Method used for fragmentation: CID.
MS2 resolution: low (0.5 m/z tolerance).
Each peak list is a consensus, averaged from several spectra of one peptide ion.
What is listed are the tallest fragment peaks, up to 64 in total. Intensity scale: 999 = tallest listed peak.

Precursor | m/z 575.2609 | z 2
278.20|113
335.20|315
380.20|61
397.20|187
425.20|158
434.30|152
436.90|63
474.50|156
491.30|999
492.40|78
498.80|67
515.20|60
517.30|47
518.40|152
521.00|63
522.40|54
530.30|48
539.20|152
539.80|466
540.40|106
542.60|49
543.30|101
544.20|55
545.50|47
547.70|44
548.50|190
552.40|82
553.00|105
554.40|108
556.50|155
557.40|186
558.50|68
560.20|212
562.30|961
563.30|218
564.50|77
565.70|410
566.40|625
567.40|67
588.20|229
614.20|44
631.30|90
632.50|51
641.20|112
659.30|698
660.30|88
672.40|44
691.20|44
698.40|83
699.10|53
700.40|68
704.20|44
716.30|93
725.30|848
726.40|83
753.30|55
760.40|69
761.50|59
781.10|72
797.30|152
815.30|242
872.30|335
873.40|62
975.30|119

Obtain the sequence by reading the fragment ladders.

The precursor at m/z 575.2609 with charge 2+ has a neutral mass of 1148.507 Da.

y-ion ladder, read starting at the C-terminus, from H2O plus a proton (19.018):
y(n) 335.20: +316.18 = a gap, left open
y(n) 434.30: +99.10 = V
y(n) 491.30: +57.00 = G
y(n) 562.30: +71.00 = A
y(n) 725.30: +163.00 = Y
y(n) 872.30: +147.00 = F
How far from the last y ion to MH+? 277.21 = a gap that fits N + Y (order open)

b series, read from the N-terminus, starting from a proton (1.007):
b(n) 278.20: +277.19 = a gap that fits N + Y (order open)
b(n) 425.20: +147.00 = F
b(n) 588.20: +163.00 = Y
b(n) 659.30: +71.10 = A
b(n) 716.30: +57.00 = G
b(n) 815.30: +99.00 = V
b(n) 975.30: +160.00 = a gap that fits C + G (order open)
From the final b ion to the full peptide (MH+, water subtracted): 156.20 = R

What the steps support is <277.19>FYAGV<160.00>R; they leave the rest open.

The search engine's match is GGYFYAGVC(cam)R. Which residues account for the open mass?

277.19 = GGY (calculated 277.106)
160.00 = C(cam) (calculated 160.031)
Its calculated mass is 1148.507 Da, and the precursor gives 1148.507.

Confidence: 0.99
Matched peaks:
y2 335.20
y3 434.30
y4 491.30
y5 562.30
y6 725.30
y7 872.30
y7^2 436.90
y8^2 518.40
b3 278.20
b4 425.20
b5 588.20
b6 659.30
b7 716.30
b8 815.30
b9 975.30
b6-H2O 641.20
b7-H2O 698.40
b8-H2O 797.30
a4 397.20
precursor-H2O^2 566.40
y4 iso1 492.40
y5 iso1 563.30
b6 iso1 660.30
y6 iso1 726.40
y7 iso1 873.40